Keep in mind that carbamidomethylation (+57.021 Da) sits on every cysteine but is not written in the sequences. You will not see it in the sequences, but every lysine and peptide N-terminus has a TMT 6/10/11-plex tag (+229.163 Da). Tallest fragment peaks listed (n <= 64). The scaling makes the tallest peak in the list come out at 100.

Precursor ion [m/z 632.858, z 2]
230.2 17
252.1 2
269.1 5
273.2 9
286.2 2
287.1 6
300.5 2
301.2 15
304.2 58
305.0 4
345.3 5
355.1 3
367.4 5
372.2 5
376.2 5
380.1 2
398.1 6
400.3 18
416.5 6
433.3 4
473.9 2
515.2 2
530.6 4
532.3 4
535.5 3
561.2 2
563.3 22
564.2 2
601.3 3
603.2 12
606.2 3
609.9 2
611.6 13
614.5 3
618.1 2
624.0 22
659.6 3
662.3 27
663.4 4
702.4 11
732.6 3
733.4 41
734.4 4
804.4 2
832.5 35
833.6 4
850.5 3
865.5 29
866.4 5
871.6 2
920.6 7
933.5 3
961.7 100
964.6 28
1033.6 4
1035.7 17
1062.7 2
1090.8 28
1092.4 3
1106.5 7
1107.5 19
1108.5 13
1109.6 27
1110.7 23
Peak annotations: 273.2 is a1, 286.2 is y2-H2O, 287.1 is y2-NH3, 301.2 is b1, 304.2 is y2, 372.2 is a2, 400.3 is b2, 515.2 is y4-NH3, 532.3 is y4, 563.3 is b3, 564.2 is b3 M+1, 603.2 is y5, 624.0 is precursor-H2O 2+, 662.3 is b4, 663.4 is b4 M+1, 702.4 is y6, 733.4 is b5, 734.4 is b5 M+1, 832.5 is b6, 833.6 is b6 M+1, 865.5 is y7, 866.4 is y7 M+1, 961.7 is b7, 964.6 is y8
ID: AVYVAVEER [99%]
Modifications: only the fixed ones
Chemical formula: C54[13C]4H94N13[15N]O17
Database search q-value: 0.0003
Protein: Polymeric immunoglobulin receptor (PIGR, P01833)
Precursor neutral mass: 1263.701 Da

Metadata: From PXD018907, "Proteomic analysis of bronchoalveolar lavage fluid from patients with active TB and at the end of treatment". The origin of the sample is Homo sapiens. Experimental condition: material: bronchoalveolar lavage fluid supernatant; mixed groups: active TB pretreatment and end of treatment in one TMT set; extract: albumin and IgG depleted, C18 StageTip fractionated peptides; fraction: fraction 3. Proteolysis was carried out with trypsin. Spectra were acquired by CID fragmentation; the instrument was Orbitrap Fusion Lumos. Fragment m/z values are accurate only to about 0.5.